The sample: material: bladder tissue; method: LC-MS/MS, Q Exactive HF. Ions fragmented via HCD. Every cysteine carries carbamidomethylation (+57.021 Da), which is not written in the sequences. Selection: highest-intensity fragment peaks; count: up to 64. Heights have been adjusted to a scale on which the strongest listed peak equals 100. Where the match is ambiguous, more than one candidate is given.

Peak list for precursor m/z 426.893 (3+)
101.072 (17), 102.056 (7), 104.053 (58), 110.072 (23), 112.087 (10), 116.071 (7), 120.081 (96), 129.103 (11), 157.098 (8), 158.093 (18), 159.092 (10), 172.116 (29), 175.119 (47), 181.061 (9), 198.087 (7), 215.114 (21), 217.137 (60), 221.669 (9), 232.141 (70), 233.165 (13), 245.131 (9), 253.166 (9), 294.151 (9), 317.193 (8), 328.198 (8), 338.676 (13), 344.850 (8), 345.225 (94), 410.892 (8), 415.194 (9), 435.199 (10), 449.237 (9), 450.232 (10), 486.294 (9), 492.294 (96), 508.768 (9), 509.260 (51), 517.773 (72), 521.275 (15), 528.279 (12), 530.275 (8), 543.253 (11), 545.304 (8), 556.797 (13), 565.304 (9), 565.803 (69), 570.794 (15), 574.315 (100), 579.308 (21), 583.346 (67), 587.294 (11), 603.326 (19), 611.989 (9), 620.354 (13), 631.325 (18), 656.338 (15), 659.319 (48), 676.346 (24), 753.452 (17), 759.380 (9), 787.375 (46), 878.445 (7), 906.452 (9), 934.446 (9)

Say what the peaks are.
ion	m/z
y1 +R	175.119
y2 +G	232.141
y3 +L	345.225
y4 +F	492.294
y5 +Q	620.354
y7 +EE	878.445
y8++ +R	517.773
y9++ +I	574.315
b2 +MI	245.131
b4 +RE	530.275
b5 +E	659.319
b6 +Q	787.375
b7 +F	934.446
y1-NH3	158.093
y2-NH3	215.114
y3-NH3	328.198
y5-NH3	603.326
y8-H2O++	508.768
y8-NH3++	509.260
y9-NH3++	565.803
a2	217.137
a5	631.325
a6	759.380
a7	906.452
REE internal	415.194
IREE internal	528.279
REEQ internal	543.253
Imm-Q	101.072
Imm-E	102.056
Imm-M	104.053
Imm-R-NH3	112.087
Imm-F	120.081

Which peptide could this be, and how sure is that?
MIREEQFLGR
Conf.: confident, 99%

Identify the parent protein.
Phospholipase D1 (PLD1, Q13393), residues 170 to 179.

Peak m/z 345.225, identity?
It is y3 at m/z 345.225: the last 3 residues (LGR), charge 1+.

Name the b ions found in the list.
b2, b4, b5, b6 and b7.